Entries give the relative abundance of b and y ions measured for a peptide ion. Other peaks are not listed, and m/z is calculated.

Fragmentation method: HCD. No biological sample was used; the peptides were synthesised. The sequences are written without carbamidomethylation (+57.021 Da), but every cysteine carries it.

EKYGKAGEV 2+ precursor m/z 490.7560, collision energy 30
118.086 = 13.00 "y1" | 258.145 = 4.00 "b2" | 362.187 = 3.00 "y7^2" |
421.208 = 9.00 "b3" | 426.235 = 23.00 "y8^2" | 432.217 = 14.00 "b8^2" |
503.282 = 8.00 "y5" | 560.304 = 42.99 "y6" | 723.367 = 100.00 "y7" |
734.383 = 3.00 "b7" | 863.426 = 5.00 "b8"

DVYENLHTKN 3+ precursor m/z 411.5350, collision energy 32
133.061 = 83.01 "y1" | 215.103 = 45.00 "b2" | 250.135 = 10.00 "y4^2" |
261.156 = 50.98 "y2" | 306.677 = 7.00 "y5^2" | 362.203 = 62.01 "y3" |
363.698 = 18.99 "y6^2" | 428.220 = 20.00 "y7^2" | 499.262 = 100.00 "y4" |
509.751 = 45.00 "y8^2" | 726.389 = 91.99 "y6" | 855.432 = 68.99 "y7"

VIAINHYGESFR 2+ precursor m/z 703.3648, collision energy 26
175.119 = 5.00 "y1" | 213.160 = 26.00 "b2" | 284.197 = 43.99 "b3" |
322.187 = 2.00 "y2" | 397.281 = 7.00 "b4" | 409.219 = 10.00 "y3" |
448.206 = 9.00 "y7^2" | 505.228 = 17.00 "y8^2" | 511.324 = 5.00 "b5" |
538.262 = 3.00 "y4" | 561.770 = 31.01 "y9^2" | 595.283 = 23.00 "y5" |
597.289 = 100.00 "y10^2" | 648.383 = 13.00 "b6" | 653.831 = 26.00 "y11^2" |
758.347 = 31.01 "y6" | 811.446 = 8.00 "b7" | 868.468 = 2.00 "b8" |
895.406 = 30.00 "y7" | 997.510 = 6.00 "b9" | 1009.449 = 58.98 "y8" |
1122.533 = 15.00 "y9" | 1193.570 = 37.99 "y10" | 1231.611 = 2.00 "b11" |
1306.654 = 1.00 "y11"

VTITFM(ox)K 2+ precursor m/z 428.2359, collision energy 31
147.113 = 18.01 "y1" | 201.123 = 58.98 "b2" | 294.148 = 52.98 "y2" |
328.178 = 3.00 "y5^2" | 441.217 = 47.00 "y3" | 542.264 = 100.00 "y4" |
655.348 = 85.01 "y5" | 756.396 = 64.99 "y6"